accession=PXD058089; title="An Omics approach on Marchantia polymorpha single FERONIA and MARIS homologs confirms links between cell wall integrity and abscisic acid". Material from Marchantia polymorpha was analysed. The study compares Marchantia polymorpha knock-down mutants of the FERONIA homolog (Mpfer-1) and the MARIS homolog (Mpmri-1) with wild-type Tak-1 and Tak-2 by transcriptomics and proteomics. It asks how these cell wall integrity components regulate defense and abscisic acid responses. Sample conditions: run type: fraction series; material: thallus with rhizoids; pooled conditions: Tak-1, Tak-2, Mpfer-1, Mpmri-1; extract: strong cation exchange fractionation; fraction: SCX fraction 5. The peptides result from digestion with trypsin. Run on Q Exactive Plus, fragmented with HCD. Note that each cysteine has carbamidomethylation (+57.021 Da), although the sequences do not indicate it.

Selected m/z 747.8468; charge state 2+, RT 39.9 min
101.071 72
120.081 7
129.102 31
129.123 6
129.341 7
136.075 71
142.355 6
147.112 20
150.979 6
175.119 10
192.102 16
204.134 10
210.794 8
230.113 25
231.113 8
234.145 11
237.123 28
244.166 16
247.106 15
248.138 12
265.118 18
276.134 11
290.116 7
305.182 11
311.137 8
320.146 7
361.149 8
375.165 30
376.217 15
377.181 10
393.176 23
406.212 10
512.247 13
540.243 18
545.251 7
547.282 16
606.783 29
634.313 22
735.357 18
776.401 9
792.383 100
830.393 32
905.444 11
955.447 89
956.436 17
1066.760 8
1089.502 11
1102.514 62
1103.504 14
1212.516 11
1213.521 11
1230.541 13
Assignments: {"147.112": "y1", "234.145": "y2", "305.182": "y3", "376.217": "y4", "547.282": "y6", "634.313": "y7", "735.357": "y8", "792.383": "y9", "955.447": "y10", "1102.514": "y11", "265.118": "b2", "393.176": "b3", "540.243": "b4", "129.102": "y1-H2O", "606.783": "y12-H2O²⁺", "247.106": "b2-H2O", "375.165": "b3-H2O", "237.123": "a2", "512.247": "a4", "230.113": "internal-TQ", "248.138": "internal-QF-CO", "276.134": "internal-QF", "311.137": "internal-FY", "377.181": "internal-TQF", "101.071": "Q immonium", "120.081": "F immonium", "136.075": "Y immonium"}
Call: YTQFYGTSGNAASK
Confidence: high, 99%
Theoretical neutral mass: 1493.6787 Da; Precursor mass error: +0.3 ppm; Matched intensity: 75%; Bond coverage: 11 of 13; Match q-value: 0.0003; Neutral mass: 1493.679 Da